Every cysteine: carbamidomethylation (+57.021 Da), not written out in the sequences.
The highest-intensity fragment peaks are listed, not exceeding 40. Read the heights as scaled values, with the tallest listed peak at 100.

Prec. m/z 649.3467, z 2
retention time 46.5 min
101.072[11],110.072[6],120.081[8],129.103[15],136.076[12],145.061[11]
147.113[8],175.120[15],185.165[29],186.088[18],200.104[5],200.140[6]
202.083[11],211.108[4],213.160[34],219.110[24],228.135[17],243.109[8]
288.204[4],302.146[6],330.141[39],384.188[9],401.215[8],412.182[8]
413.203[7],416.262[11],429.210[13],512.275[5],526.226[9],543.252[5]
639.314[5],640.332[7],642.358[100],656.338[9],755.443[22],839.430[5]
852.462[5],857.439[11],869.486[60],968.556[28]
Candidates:
1) SGGQVNLPEGAIR [high]
Mods: none
Chemical formula: C54H92N18O19
Calculated mass: 1296.6786 Da
Explained intensity: 69%
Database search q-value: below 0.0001
Stretches of unproven order: S1-G2, P8-E9, G10-A11
Fragment assignments: 101.072: imm. Q | 145.061: b2 | 175.120: y1 | 186.088: int GQ | 200.140: int QV-CO | 202.083: b3 | 228.135: int QV | 243.109: int GGQ | 288.204: y2 | 302.146: a4 | 330.141: b4 | 401.215: a5 | 412.182: b5-NH3 | 416.262: y4 | 429.210: b5 | 526.226: b6-NH3 | 543.252: b6 | 639.314: b7-NH3 | 642.358: y6 | 656.338: b7 | 755.443: y7 | 852.462: y8-NH3 | 869.486: y8 | 968.556: y9

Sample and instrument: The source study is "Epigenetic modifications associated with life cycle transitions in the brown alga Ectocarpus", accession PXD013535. The sample is from Ectocarpus siliculosus. Sample details: strain: Ec32; material: histones from isolated nuclei; extract: acid-extracted histones, SDS-PAGE gel band, protease digest. Digestion was done with trypsin. Fragmentation by HCD; spectra measured on Q Exactive HF-X.